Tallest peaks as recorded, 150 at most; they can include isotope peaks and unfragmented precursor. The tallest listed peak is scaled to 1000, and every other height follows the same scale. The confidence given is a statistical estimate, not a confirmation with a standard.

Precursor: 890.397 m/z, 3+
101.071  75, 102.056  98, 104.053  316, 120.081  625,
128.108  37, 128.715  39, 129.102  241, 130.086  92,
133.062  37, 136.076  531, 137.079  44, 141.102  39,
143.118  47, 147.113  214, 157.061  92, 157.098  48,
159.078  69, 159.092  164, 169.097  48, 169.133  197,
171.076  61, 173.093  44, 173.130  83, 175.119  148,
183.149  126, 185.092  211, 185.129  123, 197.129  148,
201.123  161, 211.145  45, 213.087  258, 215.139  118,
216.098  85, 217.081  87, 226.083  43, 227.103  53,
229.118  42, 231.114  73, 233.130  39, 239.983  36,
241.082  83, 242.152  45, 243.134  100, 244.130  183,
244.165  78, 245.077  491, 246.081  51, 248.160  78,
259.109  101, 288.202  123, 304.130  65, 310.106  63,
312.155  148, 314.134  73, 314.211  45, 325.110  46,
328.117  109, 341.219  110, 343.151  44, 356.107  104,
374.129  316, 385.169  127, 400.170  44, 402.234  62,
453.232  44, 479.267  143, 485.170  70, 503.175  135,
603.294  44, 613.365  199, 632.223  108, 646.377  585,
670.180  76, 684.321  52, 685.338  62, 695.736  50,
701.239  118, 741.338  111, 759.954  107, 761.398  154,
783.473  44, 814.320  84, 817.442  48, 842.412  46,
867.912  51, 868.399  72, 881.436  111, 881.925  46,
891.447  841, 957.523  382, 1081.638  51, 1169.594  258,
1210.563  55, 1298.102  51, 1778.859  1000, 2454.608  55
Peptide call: [-17.0265]-QFDEESLESFSSMPDPVDPTTVTK [fairly confident]
Formula: C116H173N25O45S
Matched intensity: 35%
Backbone bonds with an ion: 10 of 23
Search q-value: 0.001
Neutral mass: 2668.169 Da
Residues the ladder does not order: Q1-F2, S6-M13, P14-D15, P16-V17, P19-V22
Ion assignments: 101.071 is imm. Q, 102.056 is imm. E, 104.053 is imm. M, 120.081 is imm. F, 129.102 is y1-H2O, 130.086 is y1-NH3, 147.113 is y1, 231.114 is a2, 248.160 is y2, 259.109 is b2, 312.155 is int. DPV, 314.134 is int. DPT, 374.129 is b3, 479.267 is y9^2+, 485.170 is b4-H2O, 503.175 is b4, 632.223 is b5, 646.377 is y6, 685.338 is y13-H2O^2+, 701.239 is b6-H2O, 761.398 is y7, 814.320 is b7-H2O, 957.523 is y9, 1169.594 is y11

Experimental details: Species of origin: Homo sapiens. Conditions of this sample: strain: HCT116 RAD21-mAID-mClover OsTIR1; material: chromatin-bound protein immunoprecipitate. Proteins were subjected to digestion with trypsin. Instrument of acquisition: Q Exactive. The peak lists were processed by MaxQuant, which moves fragments of known charge to their 1+ m/z.